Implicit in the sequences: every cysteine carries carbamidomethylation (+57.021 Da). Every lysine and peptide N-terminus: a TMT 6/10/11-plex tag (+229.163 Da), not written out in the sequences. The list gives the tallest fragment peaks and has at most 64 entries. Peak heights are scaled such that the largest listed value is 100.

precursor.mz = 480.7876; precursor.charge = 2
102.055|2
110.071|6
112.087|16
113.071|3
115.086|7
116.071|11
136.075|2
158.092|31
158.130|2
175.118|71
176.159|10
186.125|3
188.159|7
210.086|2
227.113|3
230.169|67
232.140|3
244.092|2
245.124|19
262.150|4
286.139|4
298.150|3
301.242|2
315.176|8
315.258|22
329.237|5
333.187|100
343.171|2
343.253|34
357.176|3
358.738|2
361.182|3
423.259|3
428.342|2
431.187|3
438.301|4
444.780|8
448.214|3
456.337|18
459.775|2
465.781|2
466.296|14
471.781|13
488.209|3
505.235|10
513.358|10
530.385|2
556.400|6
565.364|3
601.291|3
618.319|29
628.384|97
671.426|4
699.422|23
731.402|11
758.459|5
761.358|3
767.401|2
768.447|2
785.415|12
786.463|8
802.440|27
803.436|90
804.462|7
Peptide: ILGDASR
Conf.: near certain, 99%
Modifications: only the fixed ones
Precursor mass error: +0.4 ppm
Explained intensity: 68%
Backbone bonds with an ion: 6 of 6
Precursor neutral mass: 959.561 Da
Residues the ladder does not order: none
Matched peaks:
175.118,y1
262.150,y2
333.187,y3
448.214,y4
505.235,y5
618.319,y6
343.253,b1
456.337,b2
513.358,b3
628.384,b4
699.422,b5
158.092,y1-NH3
245.124,y2-NH3
315.176,y3-H2O
431.187,y4-NH3
488.209,y5-NH3
601.291,y6-NH3
768.447,b6-H2O
315.258,a1
428.342,a2
671.426,a5
471.781,p-H2O^2
244.092,internal GDA
286.139,internal LGD
357.176,internal LGDA
112.087,Imm-R-NH3
230.169,whole tag

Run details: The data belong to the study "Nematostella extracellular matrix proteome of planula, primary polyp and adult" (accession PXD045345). The origin of the sample is Nematostella vectensis. Sample details: material: decellularized mesoglea (extracellular matrix). Proteins were proteolysed with trypsin. Acquired on Q Exactive.